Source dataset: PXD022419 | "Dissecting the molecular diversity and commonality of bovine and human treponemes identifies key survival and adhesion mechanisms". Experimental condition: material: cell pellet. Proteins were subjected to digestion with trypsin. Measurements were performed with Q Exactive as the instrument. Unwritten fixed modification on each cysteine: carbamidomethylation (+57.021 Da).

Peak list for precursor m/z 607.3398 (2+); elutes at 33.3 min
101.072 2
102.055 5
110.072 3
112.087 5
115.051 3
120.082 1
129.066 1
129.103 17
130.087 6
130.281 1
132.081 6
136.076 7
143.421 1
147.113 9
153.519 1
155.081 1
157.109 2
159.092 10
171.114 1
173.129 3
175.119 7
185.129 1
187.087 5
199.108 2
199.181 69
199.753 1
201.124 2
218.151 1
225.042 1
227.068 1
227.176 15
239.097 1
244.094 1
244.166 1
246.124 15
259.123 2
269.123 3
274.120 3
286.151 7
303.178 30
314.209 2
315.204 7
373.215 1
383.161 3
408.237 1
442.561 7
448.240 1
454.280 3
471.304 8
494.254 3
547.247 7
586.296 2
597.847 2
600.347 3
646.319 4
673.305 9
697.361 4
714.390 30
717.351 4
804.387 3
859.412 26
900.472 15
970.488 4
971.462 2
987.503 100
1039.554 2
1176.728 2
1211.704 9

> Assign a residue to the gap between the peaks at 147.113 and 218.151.
Difference 71.038, in line with alanine (A) (residue mass 71.037).

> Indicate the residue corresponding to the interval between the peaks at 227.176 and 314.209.
Gap 87.033: serine (S), residue mass 87.032.

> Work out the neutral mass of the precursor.
1212.665 Da, found by subtracting 1.00728 from the m/z and multiplying the difference by 2.

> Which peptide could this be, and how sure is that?
LISWNERPAK [99%]

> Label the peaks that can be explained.
147.113 y1, 218.151 y2, 315.204 y3, 471.304 y4, 600.347 y5, 714.390 y6, 900.472 y7, 987.503 y8, 494.254 y8²⁺, 227.176 b2, 314.209 b3, 129.103 y1-H2O, 130.087 y1-NH3, 201.124 y2-NH3, 454.280 y4-NH3, 697.361 y6-NH3, 199.181 a2, 244.094 int. NE, 246.124 int. SW-CO, 274.120 int. SW, 286.151 int. ER, 102.055 imm E, 112.087 imm R-NH3, 159.092 imm W
Likely co-fragmented peptide: ILANTQEEDSAVEDQR (3+, m/z 606.62): 175.119 y1, 303.178 y2, 547.247 y4, 646.319 y5, 717.351 y6, 804.387 y7